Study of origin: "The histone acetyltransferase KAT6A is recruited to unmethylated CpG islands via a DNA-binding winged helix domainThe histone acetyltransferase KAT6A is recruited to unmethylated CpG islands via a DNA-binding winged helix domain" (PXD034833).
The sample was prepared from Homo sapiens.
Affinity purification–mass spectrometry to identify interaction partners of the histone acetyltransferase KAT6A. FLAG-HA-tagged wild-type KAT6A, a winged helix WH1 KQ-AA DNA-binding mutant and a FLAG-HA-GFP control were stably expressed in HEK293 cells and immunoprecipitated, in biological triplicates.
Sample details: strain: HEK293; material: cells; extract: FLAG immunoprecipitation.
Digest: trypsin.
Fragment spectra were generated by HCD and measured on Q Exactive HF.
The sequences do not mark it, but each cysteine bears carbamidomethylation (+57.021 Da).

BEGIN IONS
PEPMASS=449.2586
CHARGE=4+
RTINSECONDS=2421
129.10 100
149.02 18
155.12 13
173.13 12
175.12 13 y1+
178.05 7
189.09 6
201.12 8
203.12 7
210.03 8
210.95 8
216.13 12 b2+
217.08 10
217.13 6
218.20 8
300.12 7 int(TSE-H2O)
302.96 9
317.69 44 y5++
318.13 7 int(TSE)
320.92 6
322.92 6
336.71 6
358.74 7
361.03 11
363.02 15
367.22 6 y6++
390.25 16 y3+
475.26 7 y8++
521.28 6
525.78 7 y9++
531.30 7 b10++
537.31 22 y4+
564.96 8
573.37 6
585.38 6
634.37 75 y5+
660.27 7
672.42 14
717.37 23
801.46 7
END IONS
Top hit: SKSKITVTSEVPFSKR
Match confidence: 0.99
Alternative assignments: n/a
Chemical formula: C79H136N22O25
Calculated monoisotopic mass: 1793.0047 Da
Error: +0.3 ppm
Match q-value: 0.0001
Protein match: Large ribosomal subunit protein eL22 (RPL22, P35268)
Location: 66-81
Order taken from the database: S1-K2, S3-V7, S9-E10, S14-K15